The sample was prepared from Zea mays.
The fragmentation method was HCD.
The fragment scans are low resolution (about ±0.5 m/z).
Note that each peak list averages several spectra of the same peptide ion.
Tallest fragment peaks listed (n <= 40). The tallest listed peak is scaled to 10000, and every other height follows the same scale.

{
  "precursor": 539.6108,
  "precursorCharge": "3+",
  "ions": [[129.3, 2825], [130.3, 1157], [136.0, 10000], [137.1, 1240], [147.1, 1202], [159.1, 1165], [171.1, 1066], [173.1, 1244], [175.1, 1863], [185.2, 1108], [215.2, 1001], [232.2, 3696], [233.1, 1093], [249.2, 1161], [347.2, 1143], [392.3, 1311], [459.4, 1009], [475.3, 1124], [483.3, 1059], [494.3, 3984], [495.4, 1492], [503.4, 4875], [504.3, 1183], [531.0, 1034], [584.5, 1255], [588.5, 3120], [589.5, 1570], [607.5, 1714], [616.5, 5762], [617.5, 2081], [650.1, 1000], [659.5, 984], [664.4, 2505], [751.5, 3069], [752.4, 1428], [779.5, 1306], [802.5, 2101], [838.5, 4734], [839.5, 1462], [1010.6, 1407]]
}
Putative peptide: RAFQLYSSGIFDGR (firm)
Modified residues: none
Chemical formula: C73H109N21O21
Monoisotopic mass: 1615.8107 Da
Share of listed intensity explained: 69%
Residues the ladder does not order: R1-Q4
Annotation: immonium Y 136.0; y1 175.1; y2-17 215.2; y2 232.2; y3 347.2; y4 494.3; y4 iso1 495.4; b4 503.4; b4 iso1 504.3; a5 588.5; y5 607.5; b5 616.5; b5 iso1 617.5; y6 664.4; y7 751.5; y7 iso1 752.4; b6 779.5; y8 838.5; y8 iso1 839.5; b9 1010.6